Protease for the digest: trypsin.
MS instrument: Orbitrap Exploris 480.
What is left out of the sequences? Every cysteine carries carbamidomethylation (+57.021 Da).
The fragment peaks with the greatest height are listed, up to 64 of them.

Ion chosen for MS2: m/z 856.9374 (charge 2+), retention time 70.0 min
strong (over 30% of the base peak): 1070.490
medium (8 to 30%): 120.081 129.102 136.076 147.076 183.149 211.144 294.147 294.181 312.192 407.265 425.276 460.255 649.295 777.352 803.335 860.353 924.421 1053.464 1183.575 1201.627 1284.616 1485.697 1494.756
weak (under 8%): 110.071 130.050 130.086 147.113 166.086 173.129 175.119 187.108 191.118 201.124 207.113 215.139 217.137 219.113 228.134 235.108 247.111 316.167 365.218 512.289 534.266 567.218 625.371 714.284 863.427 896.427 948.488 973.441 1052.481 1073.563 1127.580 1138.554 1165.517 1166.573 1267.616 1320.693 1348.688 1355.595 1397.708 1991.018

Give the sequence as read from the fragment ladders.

The 2+ precursor at m/z 856.9374 corresponds to a neutral mass of 1711.860 Da.

y ions in order from the C-terminus, measured from water plus a proton (19.018):
y1 147.076: +128.058 = Q
y2 294.147: +147.071 = F
y 803.335: +509.188 = a stretch that the mass alone does not identify
y 860.353: +57.018 = G
y 973.441: +113.088 = L/I
y 1070.490: +97.049 = P
y 1183.575: +113.085 = L/I
y 1284.616: +101.041 = T
y 1397.708: +113.092 = L/I
y 1494.756: +97.048 = P
MH+ - last y ion: 218.11 = maybe A + F; order not shown

Series: b; read from: N-terminus; start: a proton (1.007):
b2 219.113: +218.106 = maybe A + F; order not shown
b3 316.167: +97.054 = P

Sequence with mass gaps: <218.106>PLTLPLG<509.188>FQ. L stands for leucine or isoleucine, which have the same mass.

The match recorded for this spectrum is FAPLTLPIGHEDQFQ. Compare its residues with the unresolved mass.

Gap 218.106 -> FA (218.106)
Gap 509.188 -> HEDQ (509.187)
Whole peptide: calculated 1711.857 Da, measured 1711.860.

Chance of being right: 99%
Fragment matches: 110.071: immonium H | 120.081: immonium F | 130.050: y1-NH3 | 147.076: y1 | 183.149: int(PL-CO) | 191.118: a2 | 211.144: int(PL) | 215.139: int(LT) | 219.113: b2 | 294.147: y2 | 294.181: int(PLT-H2O) | 312.192: int(PLT) | 316.167: b3 | 425.276: int(PLTL) | 512.289: b5-H2O | 534.266: int(PIGHE) | 625.371: b6-H2O | 649.295: int(PIGHED) | 803.335: y6 | 860.353: y7 | 973.441: y8 | 1052.481: y9-H2O | 1053.464: y9-NH3 | 1070.490: y9 | 1183.575: y10 | 1284.616: y11 | 1397.708: y12 | 1494.756: y13